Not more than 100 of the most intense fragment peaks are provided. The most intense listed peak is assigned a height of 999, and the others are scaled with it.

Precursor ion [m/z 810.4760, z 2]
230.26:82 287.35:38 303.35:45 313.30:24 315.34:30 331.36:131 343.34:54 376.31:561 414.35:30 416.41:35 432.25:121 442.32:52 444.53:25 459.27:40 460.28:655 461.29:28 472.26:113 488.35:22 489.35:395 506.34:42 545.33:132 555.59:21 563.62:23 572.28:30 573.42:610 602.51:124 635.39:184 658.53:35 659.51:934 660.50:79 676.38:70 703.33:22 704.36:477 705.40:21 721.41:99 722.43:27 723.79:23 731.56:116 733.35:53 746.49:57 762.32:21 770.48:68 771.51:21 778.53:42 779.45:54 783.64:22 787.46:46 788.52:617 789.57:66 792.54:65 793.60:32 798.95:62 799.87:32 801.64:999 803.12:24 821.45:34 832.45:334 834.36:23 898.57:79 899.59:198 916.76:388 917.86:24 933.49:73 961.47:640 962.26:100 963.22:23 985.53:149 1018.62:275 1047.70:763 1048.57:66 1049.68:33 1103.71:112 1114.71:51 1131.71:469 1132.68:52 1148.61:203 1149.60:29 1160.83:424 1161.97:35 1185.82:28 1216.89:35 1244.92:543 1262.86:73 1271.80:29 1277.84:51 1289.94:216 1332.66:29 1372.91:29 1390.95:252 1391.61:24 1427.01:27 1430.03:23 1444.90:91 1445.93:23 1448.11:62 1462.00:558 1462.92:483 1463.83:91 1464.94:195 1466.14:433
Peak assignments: 303.35 = a1, 331.36 = b1, 376.31 = y1, 432.25 = a2, 442.32 = b2-H2O, 460.28 = b2, 461.29 = b2 M+1, 472.26 = y2-NH3, 489.35 = y2, 545.33 = a3, 573.42 = b3, 602.51 = y3, 659.51 = y4, 660.50 = y4 M+1, 676.38 = a4, 704.36 = b4, 705.40 = b4 M+1, 770.48 = y5-H2O, 788.52 = y5, 789.57 = y5 M+1, 801.64 = prec-H2O(2+), 832.45 = b5, 898.57 = y6-H2O, 899.59 = y6-NH3, 916.76 = y6, 917.86 = y6 M+1, 961.47 = b6, 1018.62 = b7, 1047.70 = y7, 1048.57 = y7 M+1, 1103.71 = a8, 1114.71 = b8-NH3, 1131.71 = b8, 1132.68 = b8 M+1, 1160.83 = y8, 1161.97 = y8 M+1, 1244.92 = b9, 1271.80 = y9-H2O, 1289.94 = y9
Proposed peptide: [TMT6plex]-TEIMQEGLLK[TMT6plex] (confidence 99%)
Mods: a TMT 6/10/11-plex tag on the N-terminus and a TMT 6/10/11-plex tag on K10; Formula: C66[13C]8H128N14[15N]2O21S; Share of listed intensity explained: 70%; Cleavages seen: 9 of 9; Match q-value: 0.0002; Observed mass: 1618.937 Da

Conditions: In terms of species, the sample is from Paratrimastix pyriformis. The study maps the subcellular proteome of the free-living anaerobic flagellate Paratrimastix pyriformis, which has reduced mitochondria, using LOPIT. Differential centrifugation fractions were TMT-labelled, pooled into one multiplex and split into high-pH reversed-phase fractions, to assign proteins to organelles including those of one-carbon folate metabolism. Recorded for this sample: material: cells; tmt channels: differential centrifugation subcellular fractions (LOPIT). Proteolysis was carried out with trypsin. Peptides were fragmented with CID and the spectra were recorded on Orbitrap Fusion. The fragment scans are low resolution (about ±0.5 m/z).